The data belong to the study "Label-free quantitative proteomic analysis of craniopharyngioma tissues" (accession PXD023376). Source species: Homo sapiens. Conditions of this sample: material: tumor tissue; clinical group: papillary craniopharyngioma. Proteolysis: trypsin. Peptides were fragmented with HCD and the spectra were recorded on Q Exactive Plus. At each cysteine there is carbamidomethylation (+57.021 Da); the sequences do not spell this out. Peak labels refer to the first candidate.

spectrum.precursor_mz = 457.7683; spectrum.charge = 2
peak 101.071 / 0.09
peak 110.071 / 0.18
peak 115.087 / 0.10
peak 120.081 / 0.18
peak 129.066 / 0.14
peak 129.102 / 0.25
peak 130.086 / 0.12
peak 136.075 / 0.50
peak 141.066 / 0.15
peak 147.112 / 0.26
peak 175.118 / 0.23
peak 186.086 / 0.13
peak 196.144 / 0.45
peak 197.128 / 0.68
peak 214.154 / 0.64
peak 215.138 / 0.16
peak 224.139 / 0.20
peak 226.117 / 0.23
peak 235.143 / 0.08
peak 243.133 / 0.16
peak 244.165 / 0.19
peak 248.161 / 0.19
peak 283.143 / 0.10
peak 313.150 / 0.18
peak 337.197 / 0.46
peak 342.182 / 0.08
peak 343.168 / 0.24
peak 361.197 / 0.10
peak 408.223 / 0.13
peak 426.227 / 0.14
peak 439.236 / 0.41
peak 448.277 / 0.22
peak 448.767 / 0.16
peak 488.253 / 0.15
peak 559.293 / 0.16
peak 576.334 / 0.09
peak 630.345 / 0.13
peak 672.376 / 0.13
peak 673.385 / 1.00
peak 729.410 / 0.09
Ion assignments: a1 at 101.071, y1-H2O at 129.102, y1-NH3 at 130.086, y1 at 147.112, a2 at 214.154, b2-H2O at 224.139, y2 at 248.161, internal PQS at 313.150, y6++ at 337.197, y4 at 448.277, precursor-H2O++ at 448.767, y5 at 576.334, y6 at 673.385
Best match: QLPQSITK, probability 99%
Modified residues: none; Theoretical neutral mass: 913.5233 Da; Precursor error: -1.3 ppm; Cleavages seen: 5 of 7; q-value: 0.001; Source protein: Fibrillin-1 (FBN1, P35555); Protein positions: 348-355; Species: Homo sapiens; Peptide ends: one end was not made by the enzyme; Order not shown by the fragments: Q1-L2, S5-I6